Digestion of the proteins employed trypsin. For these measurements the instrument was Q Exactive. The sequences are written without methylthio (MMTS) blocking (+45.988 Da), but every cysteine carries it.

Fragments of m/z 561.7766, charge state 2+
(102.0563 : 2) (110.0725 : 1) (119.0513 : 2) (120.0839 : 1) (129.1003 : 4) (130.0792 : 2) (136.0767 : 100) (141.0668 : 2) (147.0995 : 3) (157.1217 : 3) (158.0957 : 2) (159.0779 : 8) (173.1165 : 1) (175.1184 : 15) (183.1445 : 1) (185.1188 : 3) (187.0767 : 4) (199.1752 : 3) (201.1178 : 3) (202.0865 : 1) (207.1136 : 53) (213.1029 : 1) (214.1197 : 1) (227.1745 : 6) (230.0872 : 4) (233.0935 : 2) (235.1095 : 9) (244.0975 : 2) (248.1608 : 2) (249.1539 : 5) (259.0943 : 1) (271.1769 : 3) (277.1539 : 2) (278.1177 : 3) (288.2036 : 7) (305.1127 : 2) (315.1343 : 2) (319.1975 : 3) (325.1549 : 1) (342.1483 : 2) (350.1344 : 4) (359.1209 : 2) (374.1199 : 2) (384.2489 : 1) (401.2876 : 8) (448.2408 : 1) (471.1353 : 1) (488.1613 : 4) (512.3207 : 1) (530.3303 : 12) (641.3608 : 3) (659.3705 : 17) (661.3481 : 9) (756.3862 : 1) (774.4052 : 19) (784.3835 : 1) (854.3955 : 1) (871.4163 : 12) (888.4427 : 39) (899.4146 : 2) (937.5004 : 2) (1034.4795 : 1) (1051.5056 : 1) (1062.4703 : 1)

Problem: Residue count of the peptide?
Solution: Residue count: 9.

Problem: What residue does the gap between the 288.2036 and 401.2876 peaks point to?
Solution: The spacing comes out at 113.0840. That corresponds to leucine or isoleucine (L/I), residue mass 113.0841.

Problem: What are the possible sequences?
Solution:
- AYNDEEIIR (0.99)

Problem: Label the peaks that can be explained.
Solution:
- imm. E, 102.0563
- imm. Y, 136.0767
- y1, 175.1184
- a2, 207.1136
- int(II), 227.1745
- b2, 235.1095
- int(EE), 259.0943
- y2-NH3, 271.1769
- y2, 288.2036
- int(NDE), 359.1209
- int(DEE), 374.1199
- y3, 401.2876
- int(NDEE), 488.1613
- y4-H2O, 512.3207
- y4, 530.3303
- y5-H2O, 641.3608
- y5, 659.3705
- y6-H2O, 756.3862
- y6, 774.4052
- y7-NH3, 871.4163
- y7, 888.4427
- y8-NH3, 1034.4795
- y8, 1051.5056